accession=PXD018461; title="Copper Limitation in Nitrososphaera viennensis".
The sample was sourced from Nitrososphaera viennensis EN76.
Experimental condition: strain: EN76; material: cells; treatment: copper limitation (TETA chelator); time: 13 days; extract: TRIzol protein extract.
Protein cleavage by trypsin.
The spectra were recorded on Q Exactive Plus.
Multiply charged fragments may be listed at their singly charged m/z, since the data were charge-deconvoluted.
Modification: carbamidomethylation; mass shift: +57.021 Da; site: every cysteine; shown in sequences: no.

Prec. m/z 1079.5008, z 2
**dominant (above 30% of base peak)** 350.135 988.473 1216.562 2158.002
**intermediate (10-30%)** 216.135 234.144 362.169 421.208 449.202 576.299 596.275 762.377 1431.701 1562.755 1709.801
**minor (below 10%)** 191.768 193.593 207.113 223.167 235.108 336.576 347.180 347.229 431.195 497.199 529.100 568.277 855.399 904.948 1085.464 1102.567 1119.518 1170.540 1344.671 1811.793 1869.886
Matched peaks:
234.144,y_2
347.229,y_3
576.299,y_6
762.377,y_7
988.473,y_9
1119.518,y_10
1216.562,y_11
1344.671,y_12
1431.701,y_13
1562.755,y_14
1709.801,y_15
855.399,y_15^2+
904.948,y_16^2+
235.108,b_2
350.135,b_3
449.202,b_4
596.275,b_5
1170.540,b_10
1811.793,b_16
216.135,y_2-H2O
431.195,b_4-H2O
207.113,a_2
421.208,a_4
568.277,a_5
2158.002,prec
362.169,internal FDV
Proposed peptides:
  SFDVFMSKPMPEWGGDLSK (prob. 0.99)
Modifications: none
Elemental formula: C98H144N22O29S2
Calculated mass: 2156.9911 Da
Share of listed intensity explained: 94%
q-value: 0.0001
Protein: FeS cluster assembly protein SufB (sufB, A0A060HPK8)
Location: 55-73
Neutral mass: 2156.987 Da